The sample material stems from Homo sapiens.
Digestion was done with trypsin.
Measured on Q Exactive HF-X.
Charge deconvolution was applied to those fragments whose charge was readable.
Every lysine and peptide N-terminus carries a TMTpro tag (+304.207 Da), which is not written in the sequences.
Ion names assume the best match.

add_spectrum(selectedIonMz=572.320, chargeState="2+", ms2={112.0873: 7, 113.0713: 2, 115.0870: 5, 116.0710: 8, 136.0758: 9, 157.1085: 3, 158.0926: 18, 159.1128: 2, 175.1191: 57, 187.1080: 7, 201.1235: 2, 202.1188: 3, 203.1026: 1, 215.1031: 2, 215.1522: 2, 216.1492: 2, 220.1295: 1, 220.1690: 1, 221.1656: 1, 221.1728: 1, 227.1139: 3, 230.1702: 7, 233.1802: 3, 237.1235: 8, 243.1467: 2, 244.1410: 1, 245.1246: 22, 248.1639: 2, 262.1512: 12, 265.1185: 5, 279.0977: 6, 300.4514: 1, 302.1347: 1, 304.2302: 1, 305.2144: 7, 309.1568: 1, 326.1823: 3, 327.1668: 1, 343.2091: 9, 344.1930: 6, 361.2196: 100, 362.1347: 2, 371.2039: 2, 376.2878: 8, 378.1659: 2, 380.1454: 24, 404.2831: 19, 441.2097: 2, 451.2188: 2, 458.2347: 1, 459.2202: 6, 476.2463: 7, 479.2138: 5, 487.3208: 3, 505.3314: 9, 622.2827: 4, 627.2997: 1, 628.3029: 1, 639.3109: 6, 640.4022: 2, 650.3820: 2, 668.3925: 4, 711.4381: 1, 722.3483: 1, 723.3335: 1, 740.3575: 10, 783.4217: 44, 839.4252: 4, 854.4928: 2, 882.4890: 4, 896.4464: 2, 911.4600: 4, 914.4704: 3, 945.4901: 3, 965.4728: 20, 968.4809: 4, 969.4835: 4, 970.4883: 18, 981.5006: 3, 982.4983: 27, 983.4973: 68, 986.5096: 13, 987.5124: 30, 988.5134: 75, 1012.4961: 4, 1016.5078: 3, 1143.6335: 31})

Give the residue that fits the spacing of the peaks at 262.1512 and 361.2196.
The gap equals 99.0684 and corresponds to valine (V), which has a residue mass of 99.0684.

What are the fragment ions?
175.1191  y1 +R
262.1512  y2 +S
361.2196  y3 +V
476.2463  y4 +D
639.3109  y5 +Y
740.3575  y6 +T
404.2831  b1 +V
505.3314  b2 +T
668.3925  b3 +Y
783.4217  b4 +D
882.4890  b5 +V
157.1085  y1-H2O
158.0926  y1-NH3
244.1410  y2-H2O
245.1246  y2-NH3
343.2091  y3-H2O
344.1930  y3-NH3
458.2347  y4-H2O
459.2202  y4-NH3
622.2827  y5-NH3
722.3483  y6-H2O
723.3335  y6-NH3
487.3208  b2-H2O
650.3820  b3-H2O
376.2878  a1
640.4022  a3
854.4928  a5
1143.6335  precursor
159.1128  int VS-CO
187.1080  int VS
215.1031  int DV
237.1235  int TY-CO
265.1185  int TY
279.0977  int YD
302.1347  int DVS
362.1347  int TYD-H2O
378.1659  int YDV
380.1454  int TYD
479.2138  int TYDV
112.0873  R-NH3 immonium
136.0758  Y immonium
305.2144  tag ion

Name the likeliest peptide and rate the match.
VTYDVSR (confidence 99%)

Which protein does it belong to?
Inter-alpha-trypsin inhibitor heavy chain H1 (ITIH1, P19827), residues 258 to 264.

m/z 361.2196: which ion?
The peak at m/z 361.2196 is assigned to y3, which represents the last 3 residues (VSR), charge 1+.